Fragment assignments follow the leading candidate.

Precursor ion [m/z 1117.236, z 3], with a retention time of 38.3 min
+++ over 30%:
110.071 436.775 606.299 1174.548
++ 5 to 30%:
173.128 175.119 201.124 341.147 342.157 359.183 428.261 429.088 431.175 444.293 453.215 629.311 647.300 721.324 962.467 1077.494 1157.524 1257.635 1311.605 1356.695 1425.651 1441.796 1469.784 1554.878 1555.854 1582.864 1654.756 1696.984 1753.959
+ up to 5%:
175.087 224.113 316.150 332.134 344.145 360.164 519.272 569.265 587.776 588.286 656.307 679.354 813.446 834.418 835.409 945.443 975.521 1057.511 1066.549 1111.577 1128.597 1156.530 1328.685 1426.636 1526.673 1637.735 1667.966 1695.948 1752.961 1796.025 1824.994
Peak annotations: 175.119 y1 +R, 519.272 y4 +AAW(ox), 606.299 y5 +S, 721.324 y6 +D, 834.418 y7 +L, 962.467 y8 +Q, 1077.494 y9 +D, 1174.548 y10 +P, 587.776 y10^2, 1311.605 y11 +H, 656.307 y11^2, 1425.651 y12 +N, 1654.756 y15 +GAT, 201.124 b2 +SI, 316.150 b3 +D, 431.175 b4 +D, 1128.597 b10, 1257.635 b11 +E, 629.311 b11^2, 1356.695 b12 +V, 1469.784 b13 +I, 1582.864 b14 +L, 1695.948 b15 +I, 1752.961 b16 +G, 359.183 y2-H2O, 360.164 y2-NH3, 588.286 y5-H2O, 945.443 y8-NH3, 1156.530 y10-H2O, 1157.524 y10-NH3, 647.300 y11-H2O^2, 1637.735 y15-NH3, 173.128 a2, 1441.796 a13, 1554.878 a14, 341.147 int. PDQ, 344.145 int. IDD, 110.071 Imm-H, 1753.959 b16 13C
Leading candidate: SIDDISLIRDEVILIGATNHPDQLDSAAW(ox)R
Confidence: likely

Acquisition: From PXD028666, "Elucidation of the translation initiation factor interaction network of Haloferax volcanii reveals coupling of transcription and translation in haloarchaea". This sample is of Haloferax volcanii origin. Recorded for this sample: material: cytoplasmic extract, nickel affinity eluate; extract: His6-tag co-affinity isolation, tryptic digest. Proteolysis was carried out with trypsin. MS/MS on LTQ Orbitrap Velos, fragmentation by HCD.